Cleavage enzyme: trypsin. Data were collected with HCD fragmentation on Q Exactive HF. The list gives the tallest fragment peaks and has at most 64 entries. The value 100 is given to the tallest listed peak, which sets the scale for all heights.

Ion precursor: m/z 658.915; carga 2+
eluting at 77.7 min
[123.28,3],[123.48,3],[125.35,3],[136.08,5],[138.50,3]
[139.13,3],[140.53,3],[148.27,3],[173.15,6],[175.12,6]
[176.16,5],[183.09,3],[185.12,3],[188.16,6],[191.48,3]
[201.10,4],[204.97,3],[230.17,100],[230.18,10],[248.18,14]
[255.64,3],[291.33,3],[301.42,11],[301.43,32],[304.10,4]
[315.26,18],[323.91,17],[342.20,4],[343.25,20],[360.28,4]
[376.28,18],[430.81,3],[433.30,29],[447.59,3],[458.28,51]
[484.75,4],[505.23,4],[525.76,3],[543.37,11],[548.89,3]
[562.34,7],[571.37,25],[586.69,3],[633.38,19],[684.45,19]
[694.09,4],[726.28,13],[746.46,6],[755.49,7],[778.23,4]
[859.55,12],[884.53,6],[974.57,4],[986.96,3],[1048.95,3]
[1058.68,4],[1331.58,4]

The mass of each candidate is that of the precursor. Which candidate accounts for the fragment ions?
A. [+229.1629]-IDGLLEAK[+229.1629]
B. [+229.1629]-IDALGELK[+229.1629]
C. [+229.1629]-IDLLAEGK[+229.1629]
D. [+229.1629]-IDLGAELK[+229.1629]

Answer: C
Count the b and y ions that match: 5 for A, 5 for B, 13 for C and 7 for D.

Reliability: 99%
Peak assignments: 376.28 y1 +K[+229.1629]; 433.30 y2 +G; 562.34 y3 +E; 633.38 y4 +A; 746.46 y5 +L; 859.55 y6 +L; 974.57 y7 +D; 343.25 b1 +[+229.1629]-I; 458.28 b2 +D; 571.37 b3 +L; 684.45 b4 +L; 755.49 b5 +A; 884.53 b6 +E; 315.26 a1; 543.37 a3; 342.20 internal-DLL; 230.17 tag ion